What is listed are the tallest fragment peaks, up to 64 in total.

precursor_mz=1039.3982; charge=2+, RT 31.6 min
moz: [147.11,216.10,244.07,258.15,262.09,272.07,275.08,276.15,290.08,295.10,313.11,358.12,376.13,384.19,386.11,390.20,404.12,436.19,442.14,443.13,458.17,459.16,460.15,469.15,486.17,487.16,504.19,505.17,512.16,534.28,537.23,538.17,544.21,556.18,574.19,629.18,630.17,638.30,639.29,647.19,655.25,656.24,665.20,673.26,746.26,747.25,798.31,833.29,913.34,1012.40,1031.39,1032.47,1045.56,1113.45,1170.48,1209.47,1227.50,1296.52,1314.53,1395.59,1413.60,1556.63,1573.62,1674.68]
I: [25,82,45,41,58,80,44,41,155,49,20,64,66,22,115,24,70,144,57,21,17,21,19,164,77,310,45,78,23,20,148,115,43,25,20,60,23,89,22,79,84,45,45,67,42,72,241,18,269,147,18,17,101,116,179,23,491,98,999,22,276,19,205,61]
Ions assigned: 147.11 y1 +K, 276.15 y2 +E, 436.19 y3 +C(cam), 537.23 y4 +T, 798.31 y6 +C(cam)T, 913.34 y7 +D, 1012.40 y8 +V, 1113.45 y9 +T, 1170.48 y10 +G, 1227.50 y11 +G, 1314.53 y12 +S, 1413.60 y13 +V, 1573.62 y14 +C(cam), 1674.68 y15 +T, 290.08 b2 +EC(cam), 404.12 b3 +N, 505.17 b4 +T, 665.20 b5 +C(cam), 258.15 y2-18, 1296.52 y12-18, 1395.59 y13-18, 272.07 b2-18, 386.11 b3-18, 487.16 b4-18, 647.19 b5-18, 746.26 b6-18, 747.25 b6-17, 833.29 b7-18, 262.09 a2, 376.13 a3, 216.10 NT internal, 275.08 C(cam)N internal
Possible peptides:
1. EC(cam)NTC(cam)VSGGTVDC(cam)TTC(cam)EK | 99%
Chemical formula: C77H128N24O35S4
Theoretical neutral mass: 2076.7857 Da
Share of listed intensity explained: 77%

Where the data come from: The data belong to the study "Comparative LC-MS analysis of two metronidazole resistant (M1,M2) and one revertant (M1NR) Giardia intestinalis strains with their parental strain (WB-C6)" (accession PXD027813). Origin (species): Giardia lamblia ATCC 50803. Sample details: material: trophozoite cells; medium: TYI-S-33; strain: WB-C6; genotype: parental, metronidazole sensitive. Digestion protease: trypsin. The mass spectrometer used was Q Exactive Plus, with HCD as the fragmentation method.